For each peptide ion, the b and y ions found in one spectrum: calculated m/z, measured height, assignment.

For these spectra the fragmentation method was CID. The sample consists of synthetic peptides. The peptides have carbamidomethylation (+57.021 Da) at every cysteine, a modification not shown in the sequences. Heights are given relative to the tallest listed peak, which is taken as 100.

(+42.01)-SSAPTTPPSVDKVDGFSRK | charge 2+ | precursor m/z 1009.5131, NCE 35
288.1190 1 <b3>
385.1718 2 <b4>
390.2459 1 <y3>
486.2195 2 <b5>
537.3143 1 <y4>
575.8144 4 <y10^2>
587.2672 2 <b6>
594.3358 93 <y5>
619.3304 2 <y11^2>
667.8568 6 <y12^2>
684.3199 2 <b7>
709.3628 13 <y6>
716.3832 100 <y13^2>
766.9070 16 <y14^2>
808.4312 15 <y7>
858.4098 6 <b17^2>
865.9572 87 <y16^2>
868.4047 3 <b9>
901.4758 11 <y17^2>
936.5261 74 <y8>
967.4731 2 <b10>
1051.5531 11 <y9>
1150.6215 4 <y10>
1237.6536 5 <y11>
1309.6635 5 <b13>
1334.7063 12 <y12>
1424.6903 57 <b14>
1431.7590 94 <y13>
1481.7118 1 <b15>
1532.8068 5 <y14>
1633.8544 3 <y15>
1730.9072 6 <y16>

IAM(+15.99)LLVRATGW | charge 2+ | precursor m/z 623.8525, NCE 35
185.1284 1 <b2>
205.0972 10 <y1>
262.1186 41 <y2>
295.6559 1 <y5^2>
332.1638 15 <b3>
345.1901 2 <y6^2>
363.1663 16 <y3>
407.2544 1 <b7^2>
434.2034 21 <y4>
442.7729 5 <b8^2>
445.2479 17 <b4>
458.2742 1 <y8^2>
493.2968 19 <b9^2>
521.8075 8 <b10^2>
531.7919 27 <y9^2>
558.3320 55 <b5>
567.3104 16 <y10^2>
590.3045 67 <y5>
657.4004 37 <b6>
689.3729 69 <y6>
802.4570 46 <y7>
813.5015 33 <b7>
884.5386 37 <b8>
915.5411 23 <y8>
985.5863 100 <b9>
1042.6078 35 <b10>
1062.5764 7 <y9>
1133.6135 3 <y10>

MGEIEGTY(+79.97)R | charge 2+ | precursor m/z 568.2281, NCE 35
175.1190 1 <y1>
189.0692 7 <b2>
318.1118 52 <b3>
353.1338 2 <y5^2>
409.6758 2 <y6^2>
418.1486 11 <y2>
431.1959 33 <b4>
474.1971 5 <y7^2>
502.7079 8 <y8^2>
519.1963 12 <y3>
560.2385 35 <b5>
576.2178 100 <y4>
617.2599 3 <b6>
705.2604 70 <y5>
718.3076 4 <b7>
818.3444 56 <y6>
947.3870 5 <y7>
961.3373 2 <b8>
1004.4084 19 <y8>

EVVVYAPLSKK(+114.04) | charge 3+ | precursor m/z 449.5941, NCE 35
229.1183 2 <b2>
343.7134 46 <y5^2>
379.2320 57 <y6^2>
427.2551 1 <b4>
460.7636 100 <y7^2>
476.2827 6 <y3>
510.2979 65 <y8^2>
543.8134 1 <b10^2>
559.8320 21 <y9^2>
589.3668 3 <y4>
590.3184 2 <b5>
661.3555 5 <b6>
686.4196 14 <y5>
757.4567 2 <y6>
920.5200 2 <y7>